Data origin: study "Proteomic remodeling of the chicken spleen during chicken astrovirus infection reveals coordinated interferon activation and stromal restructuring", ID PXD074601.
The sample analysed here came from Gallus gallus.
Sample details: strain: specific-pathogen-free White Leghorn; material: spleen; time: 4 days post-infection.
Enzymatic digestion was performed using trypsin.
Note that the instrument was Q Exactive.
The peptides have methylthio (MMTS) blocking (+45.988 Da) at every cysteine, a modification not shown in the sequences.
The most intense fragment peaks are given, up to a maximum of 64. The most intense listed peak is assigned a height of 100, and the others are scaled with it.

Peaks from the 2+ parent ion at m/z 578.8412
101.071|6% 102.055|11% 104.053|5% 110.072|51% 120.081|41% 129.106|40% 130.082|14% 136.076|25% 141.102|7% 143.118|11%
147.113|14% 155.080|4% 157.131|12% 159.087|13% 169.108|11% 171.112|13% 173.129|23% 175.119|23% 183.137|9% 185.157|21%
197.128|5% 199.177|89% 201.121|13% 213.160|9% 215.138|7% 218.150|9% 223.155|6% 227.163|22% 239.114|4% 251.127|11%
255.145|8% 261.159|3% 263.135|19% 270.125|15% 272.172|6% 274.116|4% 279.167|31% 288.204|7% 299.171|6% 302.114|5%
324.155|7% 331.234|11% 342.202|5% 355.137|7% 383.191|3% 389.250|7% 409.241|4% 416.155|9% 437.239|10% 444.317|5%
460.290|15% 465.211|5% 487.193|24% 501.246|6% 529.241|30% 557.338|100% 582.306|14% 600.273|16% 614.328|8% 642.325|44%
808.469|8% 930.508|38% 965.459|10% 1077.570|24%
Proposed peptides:
1. LIDWNALLAK - very strong, 99%
Molecular formula: C55H89N13O14
Calculated mass: 1155.6652 Da
Precursor mass error: +2.3 ppm
Matched intensity: 18%
Bonds covered: 7 of 9
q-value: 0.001
Protein: Serine/threonine-protein kinase N2 (PKN2, E1BYS6)
Order taken from the database: W4-N5
Peaks accounted for:
101.071|6% [?] 102.055|11% [?] 104.053|5% [?] 110.072|51% [?] 120.081|41% [?] 129.106|40% [?] 130.082|14% [?] 136.076|25% [?] 141.102|7% [?] 143.118|11% [?]
147.113|14% [y1] 155.080|4% [?] 157.131|12% [?] 159.087|13% [?] 169.108|11% [?] 171.112|13% [?] 173.129|23% [?] 175.119|23% [?] 183.137|9% [?] 185.157|21% [?]
197.128|5% [?] 199.177|89% [?] 201.121|13% [y2-17] 213.160|9% [?] 215.138|7% [?] 218.150|9% [y2] 223.155|6% [?] 227.163|22% [?] 239.114|4% [?] 251.127|11% [?]
255.145|8% [?] 261.159|3% [?] 263.135|19% [?] 270.125|15% [?] 272.172|6% [?] 274.116|4% [?] 279.167|31% [?] 288.204|7% [?] 299.171|6% [internal NAL] 302.114|5% [?]
324.155|7% [?] 331.234|11% [y3] 342.202|5% [b3] 355.137|7% [?] 383.191|3% [?] 389.250|7% [?] 409.241|4% [?] 416.155|9% [internal DWN] 437.239|10% [?] 444.317|5% [y4]
460.290|15% [?] 465.211|5% [?] 487.193|24% [internal DWNA] 501.246|6% [?] 529.241|30% [?] 557.338|100% [?] 582.306|14% [?] 600.273|16% [?] 614.328|8% [a5] 642.325|44% [b5]
808.469|8% [?] 930.508|38% [y8] 965.459|10% [?] 1077.570|24% [?]
Probably mixed in: DYLHLPPEIVPATLR, 3+, precursor 578.66. Ions: y1 175.12, y2 288.20, y3 389.25, y4 460.29, b4 529.24, y5 557.34